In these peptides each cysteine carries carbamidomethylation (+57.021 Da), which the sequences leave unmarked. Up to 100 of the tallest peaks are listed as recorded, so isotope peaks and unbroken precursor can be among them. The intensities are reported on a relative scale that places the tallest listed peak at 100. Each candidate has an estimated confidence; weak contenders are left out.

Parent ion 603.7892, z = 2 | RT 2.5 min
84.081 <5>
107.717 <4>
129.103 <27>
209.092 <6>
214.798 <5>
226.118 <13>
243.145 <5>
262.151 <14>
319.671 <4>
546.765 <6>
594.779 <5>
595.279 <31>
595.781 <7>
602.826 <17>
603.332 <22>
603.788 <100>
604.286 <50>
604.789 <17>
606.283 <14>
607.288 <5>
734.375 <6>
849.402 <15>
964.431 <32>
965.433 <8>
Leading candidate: NKDDKTNESR
Confidence in the match: 0.99
Close rivals: none in contention
Error: +0.2 ppm; Bonds covered: 6 of 9; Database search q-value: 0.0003; Protein: Uncharacterized protein (100679541, A0A7M7GDR0); Residues: 213-222; Precursor neutral mass: 1205.564 Da
Peak identities:
| m/z | ion |
|---|---|
| 262.151 | y2 |
| 606.283 | y5 |
| 734.375 | y6 |
| 849.402 | y7 |
| 964.431 | y8 |
| 546.765 | y9^2+ |
| 243.145 | b2 |
| 226.118 | b2-NH3 |
| 594.779 | precursor-H2O^2+ |
| 595.279 | precursor-NH3^2+ |
| 603.788 | precursor^2+ |
| 84.081 | immonium K-NH3 |
| 595.781 | precursor-NH3^2+ iso1 |
| 604.286 | precursor^2+ iso1 |
| 604.789 | precursor^2+ iso2 |
| 607.288 | y5 iso1 |
| 965.433 | y8 iso1 |

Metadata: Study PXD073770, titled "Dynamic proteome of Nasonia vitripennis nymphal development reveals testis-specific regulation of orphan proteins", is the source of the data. Organism: Nasonia vitripennis. The peptides come from proteins digested with trypsin. The instrument was Q Exactive HF.